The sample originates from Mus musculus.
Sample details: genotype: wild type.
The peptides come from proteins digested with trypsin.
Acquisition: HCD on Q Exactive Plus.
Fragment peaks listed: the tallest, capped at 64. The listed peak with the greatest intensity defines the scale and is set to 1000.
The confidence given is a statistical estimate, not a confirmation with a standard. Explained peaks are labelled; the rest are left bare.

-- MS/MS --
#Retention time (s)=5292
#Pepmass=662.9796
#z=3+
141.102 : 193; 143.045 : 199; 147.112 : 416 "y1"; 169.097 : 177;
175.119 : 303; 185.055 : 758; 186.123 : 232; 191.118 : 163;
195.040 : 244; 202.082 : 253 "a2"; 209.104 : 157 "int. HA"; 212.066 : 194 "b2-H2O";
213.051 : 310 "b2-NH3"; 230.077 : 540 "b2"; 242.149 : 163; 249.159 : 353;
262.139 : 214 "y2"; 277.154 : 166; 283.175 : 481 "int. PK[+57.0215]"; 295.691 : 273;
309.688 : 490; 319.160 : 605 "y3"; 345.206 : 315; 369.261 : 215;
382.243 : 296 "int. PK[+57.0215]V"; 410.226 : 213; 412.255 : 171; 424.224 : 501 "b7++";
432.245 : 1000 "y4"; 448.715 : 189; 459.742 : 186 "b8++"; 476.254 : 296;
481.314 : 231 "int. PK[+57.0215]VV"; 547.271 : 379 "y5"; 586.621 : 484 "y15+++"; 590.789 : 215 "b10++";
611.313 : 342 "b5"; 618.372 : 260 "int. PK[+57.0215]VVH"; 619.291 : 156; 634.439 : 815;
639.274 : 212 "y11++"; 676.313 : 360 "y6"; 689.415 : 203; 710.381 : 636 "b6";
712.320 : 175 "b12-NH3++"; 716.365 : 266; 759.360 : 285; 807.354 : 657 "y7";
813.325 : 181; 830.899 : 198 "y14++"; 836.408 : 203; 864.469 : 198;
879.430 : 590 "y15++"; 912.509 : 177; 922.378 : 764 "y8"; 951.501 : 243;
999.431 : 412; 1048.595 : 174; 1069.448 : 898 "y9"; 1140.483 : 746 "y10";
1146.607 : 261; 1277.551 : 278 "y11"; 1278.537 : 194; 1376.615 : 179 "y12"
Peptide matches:
  DNPK[+57.0215]VVHAFDMEDLGDK - likely